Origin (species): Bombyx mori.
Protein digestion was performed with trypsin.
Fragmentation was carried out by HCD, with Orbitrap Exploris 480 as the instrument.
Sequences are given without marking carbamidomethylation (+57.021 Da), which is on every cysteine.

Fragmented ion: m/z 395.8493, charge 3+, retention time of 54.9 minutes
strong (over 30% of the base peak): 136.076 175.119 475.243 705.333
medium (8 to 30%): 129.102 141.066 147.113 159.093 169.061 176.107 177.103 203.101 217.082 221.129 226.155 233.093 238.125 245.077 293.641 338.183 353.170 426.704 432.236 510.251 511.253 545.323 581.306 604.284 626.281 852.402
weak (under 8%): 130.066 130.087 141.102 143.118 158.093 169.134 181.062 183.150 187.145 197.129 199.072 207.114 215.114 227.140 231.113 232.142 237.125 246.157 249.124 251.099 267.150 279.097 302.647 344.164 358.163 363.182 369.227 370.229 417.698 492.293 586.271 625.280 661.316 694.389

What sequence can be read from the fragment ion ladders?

The neutral mass calculated from the precursor m/z 395.8493 and charge 3+ is 1184.526 Da.

y ions: C-terminus first, starting mass water plus a proton (19.018):
y1 175.119: +156.101 = R
y2 338.183: +163.064 = Y
y3 475.243: +137.060 = H
y4 604.284: +129.041 = E
y5 705.333: +101.049 = T
y6 852.402: +147.069 = F
Last y ion to whole peptide (MH+): 333.13 = a gap consistent with F + W, or M(+15.99) + W

From these steps alone: [333.13 Da]FTEHYR.

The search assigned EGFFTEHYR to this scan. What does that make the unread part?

The gap of 333.13 is EGF, calculated 333.132.
Total: 1184.525 Da calculated, 1184.526 Da from the precursor.

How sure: 99%
Fragment assignments: imm Y 136.076; y(1)-NH3 158.093; b(2)-H2O 169.061; y(1) 175.119; internal FT-CO 221.129; internal FT-H2O 231.113; y(3)(2+) 238.125; internal FT 249.124; y(4)-H2O(2+) 293.641; y(4)(2+) 302.647; y(2) 338.183; y(5)-H2O(2+) 344.164; y(5)(2+) 353.170; y(6)-H2O(2+) 417.698; y(6)(2+) 426.704; y(3) 475.243; y(4)-H2O 586.271; y(4) 604.284; y(5) 705.333; y(6) 852.402